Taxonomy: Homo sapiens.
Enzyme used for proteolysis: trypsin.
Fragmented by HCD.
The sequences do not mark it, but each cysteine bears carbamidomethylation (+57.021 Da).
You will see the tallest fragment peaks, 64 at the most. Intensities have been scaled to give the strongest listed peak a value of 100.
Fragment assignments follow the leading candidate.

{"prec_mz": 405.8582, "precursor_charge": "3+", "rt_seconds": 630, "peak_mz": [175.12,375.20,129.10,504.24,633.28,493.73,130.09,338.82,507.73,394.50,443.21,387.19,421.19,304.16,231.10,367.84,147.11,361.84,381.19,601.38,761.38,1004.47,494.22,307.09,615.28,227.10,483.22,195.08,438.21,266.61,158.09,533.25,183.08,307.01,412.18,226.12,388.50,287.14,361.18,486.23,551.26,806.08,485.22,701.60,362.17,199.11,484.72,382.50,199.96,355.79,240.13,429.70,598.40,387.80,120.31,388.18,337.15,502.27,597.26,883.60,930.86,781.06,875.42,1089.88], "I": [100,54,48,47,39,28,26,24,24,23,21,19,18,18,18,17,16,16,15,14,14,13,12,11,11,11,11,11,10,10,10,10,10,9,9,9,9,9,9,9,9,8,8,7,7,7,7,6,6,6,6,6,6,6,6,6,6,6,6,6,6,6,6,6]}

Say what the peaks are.
175.12 y1, 304.16 y2, 375.20 y3, 504.24 y4, 633.28 y5, 761.38 y6, 381.19 y6++, 875.42 y7, 438.21 y7++, 1004.47 y8, 551.26 y9++, 367.84 y9+++, 421.19 b7++, 158.09 y1-NH3, 287.14 y2-NH3, 486.23 y4-H2O, 615.28 y5-H2O, 429.70 y7-NH3++, 493.73 y8-H2O++, 494.22 y8-NH3++, 195.08 b2-NH3, 412.18 b7-H2O++, 199.11 int PE-CO, 227.10 int PE, 387.19 int KEE

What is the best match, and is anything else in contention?
NPENKEEAER
ID confidence: 99%